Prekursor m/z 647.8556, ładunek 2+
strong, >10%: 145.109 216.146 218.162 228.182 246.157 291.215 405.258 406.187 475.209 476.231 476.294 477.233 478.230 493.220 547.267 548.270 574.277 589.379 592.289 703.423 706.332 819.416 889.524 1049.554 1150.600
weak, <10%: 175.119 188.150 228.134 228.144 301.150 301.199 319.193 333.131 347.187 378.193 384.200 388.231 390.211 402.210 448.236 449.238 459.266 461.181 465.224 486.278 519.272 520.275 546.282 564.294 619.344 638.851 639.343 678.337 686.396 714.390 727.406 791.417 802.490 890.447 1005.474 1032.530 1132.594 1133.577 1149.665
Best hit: [+144.1021]-TC[+57.0215]SVNLANK[+144.1021]
Estimated probability: 99%
Other candidates: none found
PTMs: an iTRAQ 4-plex tag on the N-terminus, carbamidomethylation on C2 and an iTRAQ 4-plex tag on K9
Chemical formula: C48[13C]6H95N15[15N]2O17S
Mass error: +0.9 ppm
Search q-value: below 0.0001
Source protein: Four and a half LIM domains 4 (Fhl4, Q8CDC8)
Species: Mus musculus
Residues whose order the peaks leave open: none
Annotation: 291.22 y1, 405.26 y2, 476.29 y3, 589.38 y4, 703.42 y5, 802.49 y6, 889.52 y7, 1049.55 y8, 246.16 b1, 406.19 b2, 493.22 b3, 592.29 b4, 706.33 b5, 819.42 b6, 890.45 b7, 388.23 y2-17, 459.27 y3-17, 686.40 y5-17, 1032.53 y8-17, 475.21 b3-18, 574.28 b4-18, 218.16 a1, 378.19 a2, 465.22 a3, 564.29 a4, 678.34 a5, 791.42 a6, 638.85 prec-18(2+), 639.34 prec-17(2+), 228.13 internal-NL, 301.15 internal-SVN, 461.18 internal-C[+57.0215]SVN, 145.11 cleaved tag

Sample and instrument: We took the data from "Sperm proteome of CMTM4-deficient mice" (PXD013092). organism=Mus musculus. Experimental condition: material: sperm; itraq mix: Cmtm4 knockout and wild type. The protein sample was treated with trypsin for digestion. Instrument = Q Exactive.